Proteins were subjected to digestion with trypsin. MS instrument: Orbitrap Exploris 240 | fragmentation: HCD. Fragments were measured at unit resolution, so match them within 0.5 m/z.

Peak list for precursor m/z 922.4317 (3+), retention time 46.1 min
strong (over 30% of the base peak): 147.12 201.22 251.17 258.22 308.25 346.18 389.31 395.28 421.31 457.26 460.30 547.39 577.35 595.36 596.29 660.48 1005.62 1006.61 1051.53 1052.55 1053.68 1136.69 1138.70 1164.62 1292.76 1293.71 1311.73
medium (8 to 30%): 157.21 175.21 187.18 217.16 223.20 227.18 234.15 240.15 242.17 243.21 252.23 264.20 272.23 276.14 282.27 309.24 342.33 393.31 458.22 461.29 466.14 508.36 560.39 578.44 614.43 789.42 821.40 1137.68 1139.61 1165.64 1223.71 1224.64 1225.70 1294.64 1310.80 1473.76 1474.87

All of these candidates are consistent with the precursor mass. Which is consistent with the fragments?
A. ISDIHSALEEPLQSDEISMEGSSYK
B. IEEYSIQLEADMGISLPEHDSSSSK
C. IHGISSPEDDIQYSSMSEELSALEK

Candidate C.

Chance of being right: 0.99
Annotated peaks:
147.12  y1
276.14  y2
389.31  y3
460.30  y4
547.39  y5
660.48  y6
789.42  y7
395.28  y7++
1005.62  y9
1136.69  y10
1223.71  y11
1473.76  y13
251.17  b2
308.25  b3
421.31  b4
508.36  b5
595.36  b6
821.40  b8
1051.53  b10
1164.62  b11
1292.76  b12
577.35  b6-H2O
223.20  a2
393.31  a4
461.29  y4 iso1
596.29  b6 iso1
1137.68  y10 iso1
1165.64  b11 iso1
1224.64  y11 iso1
1474.87  y13 iso1